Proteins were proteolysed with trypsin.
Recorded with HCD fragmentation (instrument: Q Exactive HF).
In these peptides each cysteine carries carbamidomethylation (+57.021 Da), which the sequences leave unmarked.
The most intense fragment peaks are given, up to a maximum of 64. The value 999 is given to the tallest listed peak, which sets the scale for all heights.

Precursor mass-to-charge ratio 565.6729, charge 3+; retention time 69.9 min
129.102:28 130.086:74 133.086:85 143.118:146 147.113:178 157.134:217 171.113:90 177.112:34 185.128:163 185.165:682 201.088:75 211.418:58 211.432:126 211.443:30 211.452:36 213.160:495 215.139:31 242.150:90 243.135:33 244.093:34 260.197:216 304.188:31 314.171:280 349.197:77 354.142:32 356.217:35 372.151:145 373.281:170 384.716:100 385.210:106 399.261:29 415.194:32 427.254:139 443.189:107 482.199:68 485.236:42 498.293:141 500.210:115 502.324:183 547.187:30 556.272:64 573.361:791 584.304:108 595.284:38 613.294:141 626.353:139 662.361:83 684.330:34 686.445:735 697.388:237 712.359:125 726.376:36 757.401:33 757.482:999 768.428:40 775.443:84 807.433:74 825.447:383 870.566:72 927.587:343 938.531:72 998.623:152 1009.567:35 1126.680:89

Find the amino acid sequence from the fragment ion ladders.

A neutral mass of 1693.997 Da follows from the precursor at m/z 565.6729 with charge 3+.

y series, reading in from the C-terminus, initial value water plus a proton (19.018):
y1 147.113: +128.095 = K
y2 260.197: +113.084 = L/I
y3 373.281: +113.084 = L/I
y4 502.324: +129.043 = E
y5 573.361: +71.037 = A
y6 686.445: +113.084 = L/I
y7 757.482: +71.037 = A
y8 870.566: +113.084 = L/I
y9 927.587: +57.021 = G
y10 998.623: +71.036 = A
y? 1126.680: +128.057 = a gap (could be Q, or A + G, in either order)
Step from the last y ion to MH+: 568.32 = a gap that this step does not resolve

Reading from the N-terminal end, the b series starts at a proton (1.007):
b2 213.160: +212.153 = a gap (could be L/I + V, in either order)
b? 498.293: +285.133 = a gap (could be E + R, or V + W, in either order)
b? 626.353: +128.060 = a gap (could be Q, or A + G, in either order)
b? 697.388: +71.035 = A
b? 768.428: +71.040 = A
b? 825.447: +57.019 = G
b? 938.531: +113.084 = L/I
b? 1009.567: +71.036 = A

Between the cleavages of b 498.293 and y 1126.680, by the precursor mass: 71.04 = A
Between the cleavages of b 626.353 and y 1126.680, by the precursor mass: 57.02 = G

Partial sequence: <212.153><285.133>AGAAGLALAELLK. L stands for leucine or isoleucine, which have the same mass.

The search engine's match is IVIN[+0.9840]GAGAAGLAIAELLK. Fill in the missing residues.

- IV: calculated 212.152, observed 212.153
- IN[+0.9840]G: calculated 285.132, observed 285.133
Peptide mass: 1693.998 Da (calculated).

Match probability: 95%
Peak annotations: 129.102 = y1-H2O | 130.086 = y1-NH3 | 143.118 = int. GL-CO | 147.113 = y1 | 157.134 = int. LA-CO | 171.113 = int. GL | 185.128 = int. LA | 185.165 = a2 | 201.088 = int. AE | 213.160 = b2 | 215.139 = int. EL-CO | 242.150 = int. AGL | 243.135 = int. EL | 244.093 = int. N[+0.9840]GA | 260.197 = y2 | 314.171 = int. IAE | 356.217 = int. ELL | 373.281 = y3 | 385.210 = int. VIN[+0.9840]G | 427.254 = int. IAEL | 498.293 = b5 | 502.324 = y4 | 573.361 = y5 | 626.353 = b7 | 686.445 = y6 | 697.388 = b8 | 757.482 = y7 | 768.428 = b9 | 807.433 = b10-H2O | 825.447 = b10 | 870.566 = y8 | 927.587 = y9 | 938.531 = b11 | 998.623 = y10 | 1009.567 = b12 | 1126.680 = y12